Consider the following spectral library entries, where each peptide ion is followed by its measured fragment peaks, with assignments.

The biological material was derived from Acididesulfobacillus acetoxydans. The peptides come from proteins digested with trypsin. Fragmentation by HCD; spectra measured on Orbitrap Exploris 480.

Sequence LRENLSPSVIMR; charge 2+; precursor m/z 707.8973
100.748	4	?
102.056	5	imm. E
104.054	4	imm. M
106.751	4	?
110.072	4	?
120.082	18	?
129.103	25	?
130.066	7	?
147.114	7	?
161.871	4	?
175.089	8	?
175.120	28	y1
197.132	5	?
202.517	4	?
217.098	5	?
234.125	44	?
246.096	4	?
246.182	4	?
253.169	8	b2-NH3
262.120	21	?
285.157	4	?
333.197	13	?
349.406	4	?
357.125	6	?
375.136	16	?
376.163	5	?
389.253	9	?
411.716	7	?
430.717	5	?
433.171	4	?
447.237	11	?
463.194	5	?
499.756	10	?
515.217	5	?
535.285	5	?
549.292	8	?
558.257	14	?
561.213	6	?
610.811	4	?
624.771	4	?
689.310	11	?
690.318	11	?
690.878	10	?
698.898	10	precursor-H2O²⁺
699.374	13	precursor-NH3²⁺
702.384	8	y6
702.685	6	?
713.397	4	b6
748.420	4	?
789.434	10	y7
821.420	68	?
822.423	100	?
822.609	8	?
844.475	5	?
885.418	6	?
889.424	6	?
902.500	7	y8
941.944	12	?
950.460	9	?
951.461	9	?
996.566	7	b9
997.523	5	?
998.511	8	?
1037.494	9	?
1038.495	25	?
1109.625	5	b10
1115.495	6	?
1135.527	8	?
1145.616	10	y10
1151.525	8	?
1152.549	30	?
1168.595	8	?
1212.663	5	?
1240.696	7	b11
How sure: very high, 99%